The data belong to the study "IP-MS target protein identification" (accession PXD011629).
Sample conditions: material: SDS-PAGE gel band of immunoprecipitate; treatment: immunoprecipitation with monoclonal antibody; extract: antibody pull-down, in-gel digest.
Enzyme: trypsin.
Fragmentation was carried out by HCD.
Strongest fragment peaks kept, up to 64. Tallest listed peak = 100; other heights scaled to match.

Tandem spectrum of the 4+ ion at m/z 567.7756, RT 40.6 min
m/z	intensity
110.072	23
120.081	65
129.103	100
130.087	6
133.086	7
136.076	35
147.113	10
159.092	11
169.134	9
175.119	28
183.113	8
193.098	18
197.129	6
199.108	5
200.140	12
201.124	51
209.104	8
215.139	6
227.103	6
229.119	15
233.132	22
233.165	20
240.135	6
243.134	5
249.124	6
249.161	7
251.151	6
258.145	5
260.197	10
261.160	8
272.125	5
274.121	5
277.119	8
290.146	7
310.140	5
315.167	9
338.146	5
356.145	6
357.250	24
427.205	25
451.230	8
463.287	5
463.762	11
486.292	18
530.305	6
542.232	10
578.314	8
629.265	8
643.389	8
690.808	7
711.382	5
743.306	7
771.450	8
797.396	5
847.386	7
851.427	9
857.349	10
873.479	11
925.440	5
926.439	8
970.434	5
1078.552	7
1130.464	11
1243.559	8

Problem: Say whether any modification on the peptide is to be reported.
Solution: Yes, this peptide carries carbamidomethylation on C11.

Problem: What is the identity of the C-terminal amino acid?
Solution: R, that is, arginine.

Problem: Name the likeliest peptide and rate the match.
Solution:
1. AKDIFIEAHLC[Carbamidomethyl]LNNSDHDR - very strong, 99%

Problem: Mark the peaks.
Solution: y1 (175.119), y2 (290.146), y3 (427.205), y4 (542.232), y5 (629.265), y6 (743.306), y7 (857.349), y8 (970.434), y9 (1130.464), y10 (1243.559), y11²⁺ (690.808), y14²⁺ (847.386), b2 (200.140), b3 (315.167), b2-NH3 (183.113), EAH internal (338.146), IEAH internal (451.230), imm. H (110.072), imm. F (120.081)
Likely co-fragmented peptide: NQQDDGKM[Oxidation]FIGGLSWDTSKK [z=4] - y1 (147.113), y4 (463.287), y5 (578.314), y7 (851.427), y10 (1078.552)